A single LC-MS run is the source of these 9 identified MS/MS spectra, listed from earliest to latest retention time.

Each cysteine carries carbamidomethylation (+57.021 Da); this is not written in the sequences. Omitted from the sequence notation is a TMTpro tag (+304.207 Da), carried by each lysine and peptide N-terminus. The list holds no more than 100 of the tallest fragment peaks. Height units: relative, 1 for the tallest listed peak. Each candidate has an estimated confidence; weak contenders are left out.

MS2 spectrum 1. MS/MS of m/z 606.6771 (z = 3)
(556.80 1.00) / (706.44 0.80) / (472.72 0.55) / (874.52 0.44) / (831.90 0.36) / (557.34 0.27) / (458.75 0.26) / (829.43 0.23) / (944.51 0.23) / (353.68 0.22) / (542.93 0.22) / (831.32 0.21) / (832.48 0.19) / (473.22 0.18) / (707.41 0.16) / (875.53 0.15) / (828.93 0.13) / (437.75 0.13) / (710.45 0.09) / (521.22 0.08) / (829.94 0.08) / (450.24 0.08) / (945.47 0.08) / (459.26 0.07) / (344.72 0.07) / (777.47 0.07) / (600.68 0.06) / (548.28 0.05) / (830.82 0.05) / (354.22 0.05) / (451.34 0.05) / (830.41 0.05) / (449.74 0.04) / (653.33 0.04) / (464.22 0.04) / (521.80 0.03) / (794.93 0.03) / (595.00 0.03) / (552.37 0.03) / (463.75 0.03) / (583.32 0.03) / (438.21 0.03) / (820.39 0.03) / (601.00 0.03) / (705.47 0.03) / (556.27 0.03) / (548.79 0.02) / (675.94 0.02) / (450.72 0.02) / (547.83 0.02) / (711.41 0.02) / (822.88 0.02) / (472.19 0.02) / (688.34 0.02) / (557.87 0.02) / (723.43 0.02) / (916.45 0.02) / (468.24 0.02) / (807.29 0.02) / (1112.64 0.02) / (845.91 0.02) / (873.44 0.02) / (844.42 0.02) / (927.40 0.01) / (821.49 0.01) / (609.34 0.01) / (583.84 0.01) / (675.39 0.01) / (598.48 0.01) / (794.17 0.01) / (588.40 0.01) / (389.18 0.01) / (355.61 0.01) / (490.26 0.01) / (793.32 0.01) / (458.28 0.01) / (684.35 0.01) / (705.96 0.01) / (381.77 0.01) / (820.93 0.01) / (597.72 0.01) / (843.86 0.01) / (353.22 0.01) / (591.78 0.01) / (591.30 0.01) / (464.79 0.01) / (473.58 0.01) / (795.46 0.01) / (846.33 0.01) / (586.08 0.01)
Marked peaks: y2 +TK = 552.37; y4 +PG = 706.44; y4++ = 353.68; y5 +A = 777.47; y6 +P = 874.52; y6++ = 437.75; y9++ +GPH = 583.32; b3 +YAN = 653.33; b4 +G = 710.45; b6 +PH = 944.51; b6++ = 472.72; b8++ +PA = 556.80; y4-H2O = 688.34; b7++ or b2-H2O = 521.22; y4 iso1 = 707.41; b4 iso1 = 711.41; y6 iso1 = 875.53; b6 iso1 = 945.47
Possible identities:
  YANGPHPAPGTK (confident)

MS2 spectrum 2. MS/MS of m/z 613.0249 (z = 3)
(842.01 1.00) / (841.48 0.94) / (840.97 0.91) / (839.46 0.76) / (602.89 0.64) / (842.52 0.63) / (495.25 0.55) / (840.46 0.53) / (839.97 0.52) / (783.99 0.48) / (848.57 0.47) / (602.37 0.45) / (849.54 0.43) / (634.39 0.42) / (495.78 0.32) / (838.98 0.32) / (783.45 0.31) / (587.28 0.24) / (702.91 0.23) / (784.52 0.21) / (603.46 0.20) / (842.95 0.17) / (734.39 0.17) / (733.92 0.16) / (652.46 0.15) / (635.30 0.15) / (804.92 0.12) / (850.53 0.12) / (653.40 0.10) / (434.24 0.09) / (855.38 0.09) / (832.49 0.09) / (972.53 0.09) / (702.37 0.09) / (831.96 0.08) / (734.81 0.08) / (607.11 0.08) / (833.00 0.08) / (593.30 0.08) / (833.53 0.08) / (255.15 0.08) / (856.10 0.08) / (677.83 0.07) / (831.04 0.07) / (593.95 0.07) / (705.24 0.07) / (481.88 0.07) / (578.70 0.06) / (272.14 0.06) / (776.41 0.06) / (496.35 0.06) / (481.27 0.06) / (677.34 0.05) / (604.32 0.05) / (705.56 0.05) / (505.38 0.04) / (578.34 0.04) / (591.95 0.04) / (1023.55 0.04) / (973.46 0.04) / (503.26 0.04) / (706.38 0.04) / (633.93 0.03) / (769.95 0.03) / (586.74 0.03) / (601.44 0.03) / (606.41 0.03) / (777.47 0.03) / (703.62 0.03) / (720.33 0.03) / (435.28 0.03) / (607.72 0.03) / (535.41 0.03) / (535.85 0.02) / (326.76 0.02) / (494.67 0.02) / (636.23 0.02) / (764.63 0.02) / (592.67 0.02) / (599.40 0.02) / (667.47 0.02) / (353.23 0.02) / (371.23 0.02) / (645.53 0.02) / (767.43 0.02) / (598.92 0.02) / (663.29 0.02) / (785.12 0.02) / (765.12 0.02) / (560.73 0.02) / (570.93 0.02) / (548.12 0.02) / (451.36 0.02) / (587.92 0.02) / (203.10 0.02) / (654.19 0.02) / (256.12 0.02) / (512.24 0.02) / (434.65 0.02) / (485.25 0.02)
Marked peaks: y2 +PR = 272.14; y3 +V = 371.23; y6 +PAL = 652.46; y8 +PV = 848.57; y12++ = 602.37; y14++ +AE = 702.91; b1 +E = 434.24; b2 +A = 505.38; b3 +E = 634.39; b5 +AA = 776.41; b7++ +GR = 495.25; b9++ +PV = 593.30; b12++ +PAL = 733.92; b13++ +V = 783.45; b14++ +P = 831.96; y2-NH3 = 255.15; a3 = 606.41; parent-H2O+++ = 607.11; b3 iso1 = 635.30; b5 iso1 = 777.47
Possible identities:
  EAEAAGRPVPALVPR (confident)

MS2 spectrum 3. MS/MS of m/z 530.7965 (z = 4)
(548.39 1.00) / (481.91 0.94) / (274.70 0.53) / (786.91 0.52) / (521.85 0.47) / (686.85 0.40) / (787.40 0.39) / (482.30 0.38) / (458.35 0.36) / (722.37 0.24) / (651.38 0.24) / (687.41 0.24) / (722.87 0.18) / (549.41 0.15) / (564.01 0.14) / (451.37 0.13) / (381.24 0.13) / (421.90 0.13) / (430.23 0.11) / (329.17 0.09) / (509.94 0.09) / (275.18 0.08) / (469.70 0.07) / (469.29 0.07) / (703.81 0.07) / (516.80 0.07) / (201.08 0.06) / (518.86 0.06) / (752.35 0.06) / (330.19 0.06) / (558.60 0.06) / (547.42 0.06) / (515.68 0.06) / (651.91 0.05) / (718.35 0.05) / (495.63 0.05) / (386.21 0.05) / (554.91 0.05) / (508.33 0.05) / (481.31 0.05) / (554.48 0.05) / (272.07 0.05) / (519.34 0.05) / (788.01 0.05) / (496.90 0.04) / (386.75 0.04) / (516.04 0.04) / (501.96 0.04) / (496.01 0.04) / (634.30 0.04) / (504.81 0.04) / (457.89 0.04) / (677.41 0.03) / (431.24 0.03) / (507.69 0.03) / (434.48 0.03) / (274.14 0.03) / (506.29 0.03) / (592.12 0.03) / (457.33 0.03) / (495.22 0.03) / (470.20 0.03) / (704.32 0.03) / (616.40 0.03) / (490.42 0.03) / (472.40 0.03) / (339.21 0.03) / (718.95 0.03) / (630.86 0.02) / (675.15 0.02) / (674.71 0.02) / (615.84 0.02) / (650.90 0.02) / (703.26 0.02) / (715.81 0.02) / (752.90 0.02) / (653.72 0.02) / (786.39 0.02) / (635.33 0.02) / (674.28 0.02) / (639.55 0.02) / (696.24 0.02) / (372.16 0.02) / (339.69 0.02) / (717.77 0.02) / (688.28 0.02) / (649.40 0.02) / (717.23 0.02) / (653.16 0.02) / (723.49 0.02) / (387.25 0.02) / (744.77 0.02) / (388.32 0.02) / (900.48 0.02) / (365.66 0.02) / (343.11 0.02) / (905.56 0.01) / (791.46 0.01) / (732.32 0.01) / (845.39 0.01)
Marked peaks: y1 +K = 451.37; y2 +P = 548.39; y2++ = 274.70; y3 +E = 677.41; b10++ = 651.38; b11++ +A = 686.85; b12++ +A = 722.37; b13++ +E = 786.91; y2 iso1 = 549.41
Possible identities:
  AHYPDAASLAAAEPK (confident)

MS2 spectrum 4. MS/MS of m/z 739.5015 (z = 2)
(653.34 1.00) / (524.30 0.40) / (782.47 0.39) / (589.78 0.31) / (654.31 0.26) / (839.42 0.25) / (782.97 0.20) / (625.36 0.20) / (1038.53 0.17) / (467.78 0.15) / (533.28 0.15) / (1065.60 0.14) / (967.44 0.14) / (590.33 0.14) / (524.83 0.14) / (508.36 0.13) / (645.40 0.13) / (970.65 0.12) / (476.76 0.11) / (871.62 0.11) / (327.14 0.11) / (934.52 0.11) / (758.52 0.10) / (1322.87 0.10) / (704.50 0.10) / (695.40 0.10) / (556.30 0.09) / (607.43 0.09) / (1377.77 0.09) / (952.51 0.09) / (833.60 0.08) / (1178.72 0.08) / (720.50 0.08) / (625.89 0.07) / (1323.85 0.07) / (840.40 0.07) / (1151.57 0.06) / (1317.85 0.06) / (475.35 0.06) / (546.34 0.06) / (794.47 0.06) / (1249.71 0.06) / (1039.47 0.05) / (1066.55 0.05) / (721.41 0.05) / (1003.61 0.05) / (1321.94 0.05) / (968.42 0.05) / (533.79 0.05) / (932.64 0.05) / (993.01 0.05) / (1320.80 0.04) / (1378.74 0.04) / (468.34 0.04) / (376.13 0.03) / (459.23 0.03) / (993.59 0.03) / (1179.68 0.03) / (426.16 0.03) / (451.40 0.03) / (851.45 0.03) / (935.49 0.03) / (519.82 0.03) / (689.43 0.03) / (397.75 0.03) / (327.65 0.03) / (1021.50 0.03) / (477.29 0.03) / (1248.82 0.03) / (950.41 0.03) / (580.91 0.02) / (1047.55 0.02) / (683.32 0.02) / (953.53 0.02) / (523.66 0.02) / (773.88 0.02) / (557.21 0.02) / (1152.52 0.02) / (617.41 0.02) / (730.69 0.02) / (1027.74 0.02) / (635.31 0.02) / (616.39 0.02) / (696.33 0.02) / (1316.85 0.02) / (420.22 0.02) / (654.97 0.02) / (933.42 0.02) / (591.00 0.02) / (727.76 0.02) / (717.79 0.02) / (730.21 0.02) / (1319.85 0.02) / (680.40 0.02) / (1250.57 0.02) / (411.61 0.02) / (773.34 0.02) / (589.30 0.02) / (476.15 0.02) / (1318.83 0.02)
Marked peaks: y1 +K = 451.40; y2 +G = 508.36; y3 +V = 607.43; y4 +I = 720.50; y5 +I = 833.60; y6 +V = 932.64; y7 +A = 1003.61; b2 +GL = 475.35; b3 +A = 546.34; b4 +V = 645.40; b5 +I = 758.52; b6 +I = 871.62; b7 +V = 970.65; b8 +G = 1027.74; y3-NH3 = 590.33; a4 = 617.41; b2 iso1 = 476.15; y4 iso1 = 721.41
Possible identities:
  GLAVIIVGK (probable)

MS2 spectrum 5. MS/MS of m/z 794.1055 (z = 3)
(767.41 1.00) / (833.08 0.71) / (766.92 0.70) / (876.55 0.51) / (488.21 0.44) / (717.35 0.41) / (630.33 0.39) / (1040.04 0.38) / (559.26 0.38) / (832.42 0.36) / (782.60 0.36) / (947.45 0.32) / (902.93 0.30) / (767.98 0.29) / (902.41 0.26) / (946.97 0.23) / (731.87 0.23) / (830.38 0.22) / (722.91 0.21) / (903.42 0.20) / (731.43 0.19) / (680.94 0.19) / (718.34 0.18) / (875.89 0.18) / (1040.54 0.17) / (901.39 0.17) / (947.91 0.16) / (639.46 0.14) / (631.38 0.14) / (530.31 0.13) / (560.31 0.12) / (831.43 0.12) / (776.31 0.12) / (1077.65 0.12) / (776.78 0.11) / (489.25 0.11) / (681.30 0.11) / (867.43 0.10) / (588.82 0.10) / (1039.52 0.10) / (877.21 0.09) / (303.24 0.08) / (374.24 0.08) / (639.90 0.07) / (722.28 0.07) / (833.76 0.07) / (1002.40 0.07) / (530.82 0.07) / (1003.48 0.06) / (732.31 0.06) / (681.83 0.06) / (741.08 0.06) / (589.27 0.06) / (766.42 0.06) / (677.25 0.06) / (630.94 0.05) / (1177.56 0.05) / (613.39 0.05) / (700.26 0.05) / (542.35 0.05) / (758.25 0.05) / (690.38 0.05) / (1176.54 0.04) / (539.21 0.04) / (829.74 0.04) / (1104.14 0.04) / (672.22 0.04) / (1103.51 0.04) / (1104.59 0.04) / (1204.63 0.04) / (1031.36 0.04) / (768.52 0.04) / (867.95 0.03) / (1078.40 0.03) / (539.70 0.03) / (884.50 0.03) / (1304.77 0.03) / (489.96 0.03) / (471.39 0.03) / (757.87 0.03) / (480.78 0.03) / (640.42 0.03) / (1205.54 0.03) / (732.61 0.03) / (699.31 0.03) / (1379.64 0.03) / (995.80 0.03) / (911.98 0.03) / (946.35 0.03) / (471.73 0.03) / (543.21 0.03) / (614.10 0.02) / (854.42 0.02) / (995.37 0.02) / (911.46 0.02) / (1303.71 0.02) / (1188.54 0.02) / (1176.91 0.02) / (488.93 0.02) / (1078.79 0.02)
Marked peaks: y2 +QR = 303.24; y3 +A = 374.24; y4 +N = 488.21; y5 +A = 559.26; y6 +A = 630.33; y7 +S = 717.35; y8 +L = 830.38; y9 +A = 901.39; y11 +TT = 1103.51; y12 +T = 1204.63; y13 +V = 1303.71; b4 = 677.25; b8 = 1077.65; b9++ +V = 588.82; b10++ +T = 639.46; b13++ +TTA = 776.31; b14++ +L = 832.42; b15++ +S = 875.89; b16++ +A = 911.46; b17++ +A = 947.45; b19++ +NA = 1040.04; y7-H2O = 699.31; y7-NH3 = 700.26; b11-H2O++ = 680.94; b12-H2O++ = 731.43; b13-H2O++ = 766.92; b16-H2O++ = 902.41; b15-H2O++ or b15-NH3++ = 867.43; y5 iso1 = 560.31; y7 iso1 = 718.34; y8 iso1 = 831.43; y12 iso1 = 1205.54
Possible identities:
  DSVALSTVVTTTALSAANAQR (confident)

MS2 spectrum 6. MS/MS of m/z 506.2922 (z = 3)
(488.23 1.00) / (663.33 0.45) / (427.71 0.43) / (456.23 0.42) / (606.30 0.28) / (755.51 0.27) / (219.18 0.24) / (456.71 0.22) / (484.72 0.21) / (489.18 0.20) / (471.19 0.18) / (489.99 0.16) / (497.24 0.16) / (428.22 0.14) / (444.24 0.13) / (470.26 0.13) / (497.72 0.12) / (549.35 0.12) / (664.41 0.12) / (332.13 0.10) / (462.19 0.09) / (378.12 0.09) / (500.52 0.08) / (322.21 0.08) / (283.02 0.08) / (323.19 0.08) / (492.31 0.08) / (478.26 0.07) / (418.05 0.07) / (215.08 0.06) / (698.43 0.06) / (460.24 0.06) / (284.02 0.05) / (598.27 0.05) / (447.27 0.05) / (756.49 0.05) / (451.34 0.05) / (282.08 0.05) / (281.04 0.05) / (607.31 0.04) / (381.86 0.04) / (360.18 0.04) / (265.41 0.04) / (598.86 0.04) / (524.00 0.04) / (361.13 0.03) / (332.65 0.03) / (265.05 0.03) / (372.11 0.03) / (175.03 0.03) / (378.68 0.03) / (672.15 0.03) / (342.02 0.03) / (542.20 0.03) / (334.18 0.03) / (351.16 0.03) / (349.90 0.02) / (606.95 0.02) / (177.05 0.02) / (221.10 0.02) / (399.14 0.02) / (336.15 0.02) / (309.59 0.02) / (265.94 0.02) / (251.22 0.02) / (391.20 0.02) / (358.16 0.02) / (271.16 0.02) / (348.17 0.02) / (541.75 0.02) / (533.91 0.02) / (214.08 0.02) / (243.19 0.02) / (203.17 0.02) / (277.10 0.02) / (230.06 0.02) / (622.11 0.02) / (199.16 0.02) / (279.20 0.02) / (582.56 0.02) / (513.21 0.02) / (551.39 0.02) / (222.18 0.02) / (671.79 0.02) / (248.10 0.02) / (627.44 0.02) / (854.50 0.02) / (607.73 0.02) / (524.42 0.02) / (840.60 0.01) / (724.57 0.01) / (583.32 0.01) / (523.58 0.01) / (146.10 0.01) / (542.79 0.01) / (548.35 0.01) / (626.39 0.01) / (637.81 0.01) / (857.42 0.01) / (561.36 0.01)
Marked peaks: y2 +FR = 322.21; y4 +GL = 492.31; y5 +G = 549.35; y6 +G = 606.30; y7 +G = 663.33; y7++ = 332.13; y8++ +V = 381.86; b3 +VFF = 698.43; b4 +G = 755.51; b5++ +V = 427.71; b6++ +G = 456.23; b7++ +G = 484.72; parent-H2O+++ = 500.52; y7 iso1 = 664.41; b4 iso1 = 756.49
Possible identities:
  VFFGVGGGGLFR (confident)

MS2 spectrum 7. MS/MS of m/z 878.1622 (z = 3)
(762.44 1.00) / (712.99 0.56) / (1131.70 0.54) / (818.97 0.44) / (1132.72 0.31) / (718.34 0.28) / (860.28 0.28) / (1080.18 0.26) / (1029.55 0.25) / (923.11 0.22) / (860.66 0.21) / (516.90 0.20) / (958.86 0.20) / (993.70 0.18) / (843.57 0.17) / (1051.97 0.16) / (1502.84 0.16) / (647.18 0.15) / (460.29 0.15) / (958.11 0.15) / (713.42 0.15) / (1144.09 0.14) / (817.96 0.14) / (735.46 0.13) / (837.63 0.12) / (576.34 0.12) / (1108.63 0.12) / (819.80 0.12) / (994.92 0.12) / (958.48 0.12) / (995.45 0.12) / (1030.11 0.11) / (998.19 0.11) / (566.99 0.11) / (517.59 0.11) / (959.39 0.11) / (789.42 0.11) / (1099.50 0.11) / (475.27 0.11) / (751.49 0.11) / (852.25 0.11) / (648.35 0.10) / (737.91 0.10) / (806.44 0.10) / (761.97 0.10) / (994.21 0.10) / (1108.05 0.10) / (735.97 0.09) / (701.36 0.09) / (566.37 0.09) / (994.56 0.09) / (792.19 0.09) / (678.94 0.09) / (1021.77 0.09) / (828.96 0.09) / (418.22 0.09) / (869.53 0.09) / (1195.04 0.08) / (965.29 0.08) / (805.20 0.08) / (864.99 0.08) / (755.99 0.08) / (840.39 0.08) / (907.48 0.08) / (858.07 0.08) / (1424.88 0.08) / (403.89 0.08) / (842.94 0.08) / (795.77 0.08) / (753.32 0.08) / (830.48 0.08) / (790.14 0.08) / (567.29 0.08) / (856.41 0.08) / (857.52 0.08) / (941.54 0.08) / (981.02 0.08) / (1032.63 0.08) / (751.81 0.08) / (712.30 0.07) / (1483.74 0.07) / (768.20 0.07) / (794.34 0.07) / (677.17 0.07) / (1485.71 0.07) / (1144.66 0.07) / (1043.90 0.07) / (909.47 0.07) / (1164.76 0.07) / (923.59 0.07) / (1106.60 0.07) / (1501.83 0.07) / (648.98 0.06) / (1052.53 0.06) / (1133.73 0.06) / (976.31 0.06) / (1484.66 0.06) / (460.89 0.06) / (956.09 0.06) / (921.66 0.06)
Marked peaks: y4 = 418.22; y5 +G = 475.27; y6 +T = 576.34; y7 +A = 647.18; y8 +A = 718.34; y9 +A = 789.42; y12 +FGL = 1106.60; y17 = 1501.83; y17++ = 751.49; b5 = 806.44; b7 +LL = 1032.63; b8 +V = 1131.70; b12++ = 735.46; b14++ +GF = 837.63; b17++ +GLA = 958.11; b18++ +A = 993.70; b21++ +ATG = 1108.05; y8-NH3 = 701.36; y11-H2O = 941.54; y17-H2O = 1483.74; b8 iso1 = 1132.72; y17-H2O iso1 = 1484.66
Possible identities:
  APYLGLLVPGAIGFGLAAATGDGAR (confident)

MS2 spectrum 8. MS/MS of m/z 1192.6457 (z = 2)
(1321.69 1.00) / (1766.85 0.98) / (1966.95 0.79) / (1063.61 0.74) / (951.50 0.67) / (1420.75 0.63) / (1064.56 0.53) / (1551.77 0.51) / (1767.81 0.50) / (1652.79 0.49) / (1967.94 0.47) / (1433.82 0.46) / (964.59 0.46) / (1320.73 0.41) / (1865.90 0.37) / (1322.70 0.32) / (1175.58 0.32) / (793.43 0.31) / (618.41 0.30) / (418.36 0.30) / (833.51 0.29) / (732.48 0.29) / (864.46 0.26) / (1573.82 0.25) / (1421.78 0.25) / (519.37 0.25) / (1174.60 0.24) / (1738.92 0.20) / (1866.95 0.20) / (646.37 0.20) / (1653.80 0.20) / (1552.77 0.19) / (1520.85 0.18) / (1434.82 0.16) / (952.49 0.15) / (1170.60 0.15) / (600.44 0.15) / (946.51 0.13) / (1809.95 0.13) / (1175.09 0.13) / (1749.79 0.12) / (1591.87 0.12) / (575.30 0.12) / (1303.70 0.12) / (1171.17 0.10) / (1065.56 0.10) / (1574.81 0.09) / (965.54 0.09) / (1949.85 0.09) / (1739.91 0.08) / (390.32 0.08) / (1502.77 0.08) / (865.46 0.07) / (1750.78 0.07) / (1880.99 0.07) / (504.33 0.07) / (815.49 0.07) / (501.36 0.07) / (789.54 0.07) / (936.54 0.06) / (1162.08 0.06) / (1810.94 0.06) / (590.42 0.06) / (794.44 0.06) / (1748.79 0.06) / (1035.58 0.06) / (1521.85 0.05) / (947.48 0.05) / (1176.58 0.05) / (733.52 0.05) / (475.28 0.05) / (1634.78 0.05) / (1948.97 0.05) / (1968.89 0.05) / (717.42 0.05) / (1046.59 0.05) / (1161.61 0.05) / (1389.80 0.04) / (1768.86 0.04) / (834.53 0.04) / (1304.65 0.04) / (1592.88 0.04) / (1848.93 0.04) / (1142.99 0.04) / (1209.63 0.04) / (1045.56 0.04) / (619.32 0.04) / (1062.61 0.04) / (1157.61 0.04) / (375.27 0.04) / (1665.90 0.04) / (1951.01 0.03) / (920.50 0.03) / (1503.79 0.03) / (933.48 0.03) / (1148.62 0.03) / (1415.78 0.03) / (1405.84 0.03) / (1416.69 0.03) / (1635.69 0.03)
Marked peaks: y3 +VTR = 375.27; y4 +E = 504.33; y5 +A = 575.30; y6 +A = 646.37; y7 +F = 793.43; y8 +A = 864.46; y9 +S = 951.50; y10 +L = 1064.56; y12 +EQ = 1321.69; y13 +V = 1420.75; y14 +M = 1551.77; y15 +T = 1652.79; y16 +N = 1766.85; y17 +V = 1865.90; y18 +T = 1966.95; b1 +L = 418.36; b2 +T = 519.37; b3 +V = 618.41; b4 +N = 732.48; b5 +T = 833.51; b6 +M = 964.59; b7 +V = 1063.61; b9 +EQ = 1320.73; b10 +L = 1433.82; b11 +S = 1520.85; b12 +A = 1591.87; b13 +F = 1738.92; b14 +A = 1809.95; b15 +A = 1880.99; y15-H2O = 1634.78; y16-H2O = 1748.79; y16-NH3 = 1749.79; y17-NH3 = 1848.93; y18-H2O = 1948.97; b2-H2O = 501.36; b3-H2O = 600.44; b5-H2O = 815.49; b6-H2O = 946.51; b7-H2O = 1045.56; b10-H2O = 1415.78; b11-H2O = 1502.77; b12-H2O = 1573.82; a1 = 390.32; a3 = 590.42; a6 = 936.54; a7 = 1035.58; a10 = 1405.84; b8-H2O or y11-H2O = 1174.60; b8-NH3 or y11-NH3 = 1175.58; b9-NH3 or y12-H2O = 1303.70; b3 iso1 = 619.32; b4 iso1 = 733.52; y7 iso1 = 794.44; b5 iso1 = 834.53; y8 iso1 = 865.46; y9 iso1 = 952.49; b6 iso1 = 965.54; y10 iso1 = 1065.56; y12 iso1 = 1322.70; y13 iso1 = 1421.78; b10 iso1 = 1434.82; b11 iso1 = 1521.85; y14 iso1 = 1552.77; b12 iso1 = 1592.88; y15-H2O iso1 = 1635.69; y15 iso1 = 1653.80; b13 iso1 = 1739.91; y16-NH3 iso1 = 1750.78; y16 iso1 = 1767.81; b14 iso1 = 1810.94; y17 iso1 = 1866.95; y18 iso1 = 1967.94
Possible identities:
  LTVNTMVEQLSAFAAEVTR (confident)

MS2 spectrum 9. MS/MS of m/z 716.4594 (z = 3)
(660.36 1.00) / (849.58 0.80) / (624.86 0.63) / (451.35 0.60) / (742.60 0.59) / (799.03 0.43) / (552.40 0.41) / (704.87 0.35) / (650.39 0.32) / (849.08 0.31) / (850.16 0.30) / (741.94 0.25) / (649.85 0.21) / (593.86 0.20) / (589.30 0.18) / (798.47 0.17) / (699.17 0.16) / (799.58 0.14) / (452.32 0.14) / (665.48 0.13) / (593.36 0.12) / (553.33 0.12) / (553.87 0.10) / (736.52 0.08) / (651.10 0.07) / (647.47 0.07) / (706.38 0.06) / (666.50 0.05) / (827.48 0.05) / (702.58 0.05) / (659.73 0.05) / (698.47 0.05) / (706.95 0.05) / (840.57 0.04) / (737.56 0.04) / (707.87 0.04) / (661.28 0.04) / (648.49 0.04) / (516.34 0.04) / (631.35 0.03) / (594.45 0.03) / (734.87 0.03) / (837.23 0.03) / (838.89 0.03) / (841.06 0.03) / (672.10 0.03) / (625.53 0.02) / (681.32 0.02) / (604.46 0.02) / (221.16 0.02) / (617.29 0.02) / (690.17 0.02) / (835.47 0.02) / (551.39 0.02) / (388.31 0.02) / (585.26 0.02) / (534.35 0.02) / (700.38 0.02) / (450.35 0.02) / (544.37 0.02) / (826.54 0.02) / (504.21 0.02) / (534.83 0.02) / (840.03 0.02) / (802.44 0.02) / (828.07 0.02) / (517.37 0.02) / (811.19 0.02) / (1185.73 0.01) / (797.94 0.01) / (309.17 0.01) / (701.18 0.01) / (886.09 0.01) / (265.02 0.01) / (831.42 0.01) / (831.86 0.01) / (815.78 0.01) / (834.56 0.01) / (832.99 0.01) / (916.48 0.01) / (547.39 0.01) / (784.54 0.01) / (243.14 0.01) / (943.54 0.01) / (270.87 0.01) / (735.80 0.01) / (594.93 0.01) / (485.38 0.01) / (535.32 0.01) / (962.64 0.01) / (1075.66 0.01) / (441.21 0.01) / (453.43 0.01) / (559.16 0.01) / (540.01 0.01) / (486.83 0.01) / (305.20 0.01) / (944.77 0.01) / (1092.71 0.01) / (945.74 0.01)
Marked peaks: y1 +K = 451.35; y2 +T = 552.40; y3 +L = 665.48; y4 +A = 736.52; y5 +I = 849.58; b3 +SVI = 604.46; b9++ = 593.86; b10++ +L = 650.39; b11++ +I = 706.38; b12++ +A = 741.94; b13++ +L = 798.47; b14++ +T = 849.08; y2-H2O = 534.35; y3-H2O = 647.47; y1 iso1 = 452.32; y2 iso1 = 553.33; y3 iso1 = 666.50; y4 iso1 = 737.56
Possible identities:
  SVIGPLTNVLIALTK (confident)

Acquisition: The sample was sourced from Streptomyces formicae. Sample details: material: whole-cell biomass; medium: SFM agar; time: 5 days growth. The protease used was trypsin. Spectra were recorded on Orbitrap Eclipse using CID fragmentation. MS2 resolution: low (0.5 m/z tolerance).